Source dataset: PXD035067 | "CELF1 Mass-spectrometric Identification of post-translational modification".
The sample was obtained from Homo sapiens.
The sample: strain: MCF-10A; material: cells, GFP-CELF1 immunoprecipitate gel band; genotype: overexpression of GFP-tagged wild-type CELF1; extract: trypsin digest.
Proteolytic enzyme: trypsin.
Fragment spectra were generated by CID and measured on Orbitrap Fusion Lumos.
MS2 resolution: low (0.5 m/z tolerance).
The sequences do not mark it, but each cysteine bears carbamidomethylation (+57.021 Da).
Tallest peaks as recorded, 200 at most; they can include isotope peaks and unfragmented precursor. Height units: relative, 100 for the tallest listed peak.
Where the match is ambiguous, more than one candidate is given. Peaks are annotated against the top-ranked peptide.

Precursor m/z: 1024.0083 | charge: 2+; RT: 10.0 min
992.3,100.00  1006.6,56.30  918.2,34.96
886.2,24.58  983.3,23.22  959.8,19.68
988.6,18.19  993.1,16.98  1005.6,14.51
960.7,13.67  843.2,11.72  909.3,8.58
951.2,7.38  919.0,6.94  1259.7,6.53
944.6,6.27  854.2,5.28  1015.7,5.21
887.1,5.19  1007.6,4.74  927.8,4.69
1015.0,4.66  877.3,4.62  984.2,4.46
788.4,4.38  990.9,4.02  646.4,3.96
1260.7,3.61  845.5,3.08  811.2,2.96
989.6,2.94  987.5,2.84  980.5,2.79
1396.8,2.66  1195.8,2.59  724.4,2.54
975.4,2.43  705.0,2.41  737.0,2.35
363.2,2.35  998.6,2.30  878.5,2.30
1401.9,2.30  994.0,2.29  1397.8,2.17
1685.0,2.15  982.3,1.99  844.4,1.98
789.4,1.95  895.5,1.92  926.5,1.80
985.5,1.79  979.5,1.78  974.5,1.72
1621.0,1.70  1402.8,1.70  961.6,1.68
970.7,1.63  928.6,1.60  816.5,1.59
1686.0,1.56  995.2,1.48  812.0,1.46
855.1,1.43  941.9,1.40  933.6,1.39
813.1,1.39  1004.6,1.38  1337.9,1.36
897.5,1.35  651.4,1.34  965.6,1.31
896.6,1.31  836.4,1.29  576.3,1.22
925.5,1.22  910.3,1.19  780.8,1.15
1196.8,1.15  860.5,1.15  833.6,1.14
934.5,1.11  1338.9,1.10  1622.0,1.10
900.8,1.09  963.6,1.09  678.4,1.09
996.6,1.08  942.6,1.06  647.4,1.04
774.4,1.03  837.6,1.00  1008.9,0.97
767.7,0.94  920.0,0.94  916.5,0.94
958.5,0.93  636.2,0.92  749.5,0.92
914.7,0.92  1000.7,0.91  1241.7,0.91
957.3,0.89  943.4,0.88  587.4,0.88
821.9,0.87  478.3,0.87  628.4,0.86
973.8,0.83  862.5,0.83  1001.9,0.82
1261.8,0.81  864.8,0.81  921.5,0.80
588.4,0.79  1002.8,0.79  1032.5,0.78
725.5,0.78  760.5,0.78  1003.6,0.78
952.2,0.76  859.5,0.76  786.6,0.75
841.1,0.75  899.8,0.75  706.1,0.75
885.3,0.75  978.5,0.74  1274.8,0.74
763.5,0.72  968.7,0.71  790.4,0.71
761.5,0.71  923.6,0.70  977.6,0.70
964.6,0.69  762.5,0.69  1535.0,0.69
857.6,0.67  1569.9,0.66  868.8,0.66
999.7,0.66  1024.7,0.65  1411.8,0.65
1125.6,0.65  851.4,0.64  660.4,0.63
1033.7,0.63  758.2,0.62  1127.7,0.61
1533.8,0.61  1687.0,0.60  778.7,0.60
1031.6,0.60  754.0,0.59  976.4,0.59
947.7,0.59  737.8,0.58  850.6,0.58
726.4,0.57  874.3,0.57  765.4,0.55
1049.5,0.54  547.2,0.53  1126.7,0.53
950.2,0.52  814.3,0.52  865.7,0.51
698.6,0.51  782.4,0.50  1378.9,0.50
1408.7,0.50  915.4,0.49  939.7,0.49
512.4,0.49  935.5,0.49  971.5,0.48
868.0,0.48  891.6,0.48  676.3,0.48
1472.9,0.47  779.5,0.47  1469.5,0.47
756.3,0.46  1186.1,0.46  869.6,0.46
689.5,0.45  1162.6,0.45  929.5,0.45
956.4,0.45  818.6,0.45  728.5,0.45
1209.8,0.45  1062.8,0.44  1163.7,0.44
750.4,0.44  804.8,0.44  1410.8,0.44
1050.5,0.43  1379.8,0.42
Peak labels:
363.2 y3 +SEK
646.4 y6 +PAD
1259.7 y11
1396.8 y12 +H
918.2 y16(2+)
788.4 b7
998.6 b9 +PI
1401.9 b12 +QM(ox)K
1685.0 b15 +PAD
843.2 b15(2+)
980.5 b9-H2O
909.3 y16-H2O(2+) or y16-NH3(2+)
1015.0 parent-H2O(2+)
647.4 y6 M+1
789.4 b7 M+1
999.7 b9 M+1
1260.7 y11 M+1
1397.8 y12 M+1
1402.8 b12 M+1
1686.0 b15 M+1
First choice: VLPGM(ox)HHPIQM(ox)KPADSEK - highly likely
Mods: oxidation on M5 and oxidation on M11 | Monoisotopic mass: 2046.0027 Da | Precursor error: -0.3 ppm | Bonds covered: 6 of 17 | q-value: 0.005 | Residues whose order the peaks leave open: V1-L2, P3-H6, P8-I9, Q10-K12, P13-D15, S16-K18